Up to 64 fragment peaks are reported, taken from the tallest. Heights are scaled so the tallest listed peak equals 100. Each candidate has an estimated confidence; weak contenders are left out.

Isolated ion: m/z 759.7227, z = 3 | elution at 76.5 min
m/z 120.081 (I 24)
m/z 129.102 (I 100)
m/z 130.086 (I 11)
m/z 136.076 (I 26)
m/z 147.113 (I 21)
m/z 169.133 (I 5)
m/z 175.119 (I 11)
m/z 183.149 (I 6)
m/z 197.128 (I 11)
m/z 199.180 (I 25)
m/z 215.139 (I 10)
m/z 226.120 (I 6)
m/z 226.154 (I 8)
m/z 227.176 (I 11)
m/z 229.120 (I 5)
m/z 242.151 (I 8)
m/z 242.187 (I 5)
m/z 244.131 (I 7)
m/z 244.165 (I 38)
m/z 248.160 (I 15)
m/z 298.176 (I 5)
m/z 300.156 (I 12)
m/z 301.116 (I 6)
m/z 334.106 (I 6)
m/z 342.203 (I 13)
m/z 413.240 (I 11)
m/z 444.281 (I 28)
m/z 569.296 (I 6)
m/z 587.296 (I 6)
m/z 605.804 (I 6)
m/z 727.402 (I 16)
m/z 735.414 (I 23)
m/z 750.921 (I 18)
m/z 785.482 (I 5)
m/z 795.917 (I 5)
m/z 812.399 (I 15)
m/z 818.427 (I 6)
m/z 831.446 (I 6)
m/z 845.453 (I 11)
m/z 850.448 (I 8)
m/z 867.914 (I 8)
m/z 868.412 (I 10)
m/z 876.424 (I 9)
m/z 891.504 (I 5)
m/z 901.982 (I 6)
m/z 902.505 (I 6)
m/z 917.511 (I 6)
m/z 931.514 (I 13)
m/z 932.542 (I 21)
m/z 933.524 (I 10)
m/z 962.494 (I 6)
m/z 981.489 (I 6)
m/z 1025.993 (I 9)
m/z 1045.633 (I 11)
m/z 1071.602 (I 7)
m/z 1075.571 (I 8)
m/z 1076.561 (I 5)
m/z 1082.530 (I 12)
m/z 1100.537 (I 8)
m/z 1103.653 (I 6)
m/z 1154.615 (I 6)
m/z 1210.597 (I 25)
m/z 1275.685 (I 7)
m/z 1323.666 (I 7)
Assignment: ILDALQGNEIGATMDPTKFSR
Estimated probability: 0.99
Chemical formula: C98H161N27O33S
Calculated mass: 2276.1471 Da
Error: -0.4 ppm
Backbone bonds with an ion: 12 of 20
Protein's organism: Dicentrarchus labrax
Observed mass: 2276.146 Da
Residues whose order the peaks leave open: G7-E9, G11-A12, P16-S20
Identified fragments:
m/z 120.081: Imm-F
m/z 175.119: y1
m/z 199.180: a2
m/z 227.176: b2
m/z 242.151: IGA internal
m/z 300.156: LDA internal
m/z 301.116: GNE internal
m/z 342.203: b3
m/z 413.240: b4
m/z 605.804: y11++
m/z 735.414: y6
m/z 812.399: y15++
m/z 850.448: y7
m/z 867.914: y16-NH3++
m/z 868.412: y16-NH3++ isotope
m/z 876.424: y16++
m/z 981.489: y8
m/z 1025.993: y19++
m/z 1082.530: y9
m/z 1210.597: y11
m/z 1323.666: y12

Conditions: Source species: Dicentrarchus labrax. Enzyme: trypsin. The spectra were recorded on Orbitrap Exploris 480.